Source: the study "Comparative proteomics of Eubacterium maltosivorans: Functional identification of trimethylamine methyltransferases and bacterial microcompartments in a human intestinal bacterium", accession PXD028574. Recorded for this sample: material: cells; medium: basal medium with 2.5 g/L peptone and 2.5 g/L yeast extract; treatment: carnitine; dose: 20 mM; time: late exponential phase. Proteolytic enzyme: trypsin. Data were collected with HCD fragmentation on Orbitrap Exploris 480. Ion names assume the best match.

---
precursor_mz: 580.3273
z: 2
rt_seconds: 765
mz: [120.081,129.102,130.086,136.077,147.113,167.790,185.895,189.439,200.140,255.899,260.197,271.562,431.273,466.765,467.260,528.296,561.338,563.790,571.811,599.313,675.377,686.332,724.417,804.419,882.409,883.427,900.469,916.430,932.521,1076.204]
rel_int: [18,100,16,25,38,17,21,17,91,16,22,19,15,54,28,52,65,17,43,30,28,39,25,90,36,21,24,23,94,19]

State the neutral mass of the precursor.
1158.640 Da, i.e. (m/z − 1.00728) × 2.

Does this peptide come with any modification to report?
Modifications to report: none.

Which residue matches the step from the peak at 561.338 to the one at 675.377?
The gap amounts to 114.039; the matching residue is asparagine (N) at residue mass 114.043.

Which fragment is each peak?
147.113 [y1 +K] | 260.197 [y2 +I] | 561.338 [y5 +PGF] | 675.377 [y6 +N] | 804.419 [y7 +E] | 932.521 [y8 +K] | 466.765 [y8^2] | 599.313 [b5] | 129.102 [y1-H2O] | 130.086 [y1-NH3] | 467.260 [b4-H2O] | 883.427 [b8-NH3] | 200.140 [a2] | 571.811 [p-NH3^2] | 120.081 [Imm-F]

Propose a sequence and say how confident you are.
1. NLKENPGFIK (confidence 0.99)

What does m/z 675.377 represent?
m/z 675.377 represents y6, namely the last 6 residues (NPGFIK), charge 1+.